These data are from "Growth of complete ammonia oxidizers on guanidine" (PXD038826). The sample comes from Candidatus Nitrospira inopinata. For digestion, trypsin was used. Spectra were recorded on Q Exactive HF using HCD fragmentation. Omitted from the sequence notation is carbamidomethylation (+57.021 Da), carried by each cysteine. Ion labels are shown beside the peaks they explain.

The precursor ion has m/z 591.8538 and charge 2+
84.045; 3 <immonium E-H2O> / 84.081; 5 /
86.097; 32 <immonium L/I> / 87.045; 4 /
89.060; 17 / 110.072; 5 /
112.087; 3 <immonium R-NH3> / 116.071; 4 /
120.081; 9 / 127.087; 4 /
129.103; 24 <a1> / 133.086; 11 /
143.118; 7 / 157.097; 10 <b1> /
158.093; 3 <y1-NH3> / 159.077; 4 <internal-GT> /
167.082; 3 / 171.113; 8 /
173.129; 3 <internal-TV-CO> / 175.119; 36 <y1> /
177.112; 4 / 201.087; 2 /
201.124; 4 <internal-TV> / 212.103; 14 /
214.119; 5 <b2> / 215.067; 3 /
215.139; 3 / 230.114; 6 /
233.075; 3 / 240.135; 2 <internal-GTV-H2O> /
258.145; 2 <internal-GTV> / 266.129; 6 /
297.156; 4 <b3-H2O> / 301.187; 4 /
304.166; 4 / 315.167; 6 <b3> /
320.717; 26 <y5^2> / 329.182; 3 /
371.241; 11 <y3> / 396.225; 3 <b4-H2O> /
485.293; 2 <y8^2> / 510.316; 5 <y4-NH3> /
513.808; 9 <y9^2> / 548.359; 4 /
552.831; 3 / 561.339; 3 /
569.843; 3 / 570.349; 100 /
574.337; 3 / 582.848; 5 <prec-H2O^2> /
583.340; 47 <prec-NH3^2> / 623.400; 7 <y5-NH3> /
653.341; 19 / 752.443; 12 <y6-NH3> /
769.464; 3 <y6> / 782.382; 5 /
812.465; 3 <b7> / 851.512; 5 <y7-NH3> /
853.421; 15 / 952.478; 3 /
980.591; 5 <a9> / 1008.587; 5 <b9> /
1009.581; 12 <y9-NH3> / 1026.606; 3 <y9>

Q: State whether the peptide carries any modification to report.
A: Yes, namely carbamylation on the N-terminus.

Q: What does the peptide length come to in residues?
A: 10 residues long.

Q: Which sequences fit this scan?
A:
1) (carb)-IGTVEIRPVR 85%

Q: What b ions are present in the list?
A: b1, b2, b3, b7 and b9.

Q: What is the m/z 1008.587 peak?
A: m/z 1008.587, ion b9, the first 9 residues (IGTVEIRPV), charge 1+.

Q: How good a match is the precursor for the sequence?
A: Calculated m/z 591.8513 implies an error of +4.2 ppm.

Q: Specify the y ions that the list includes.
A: y1, y3, y5, y6, y8 and y9.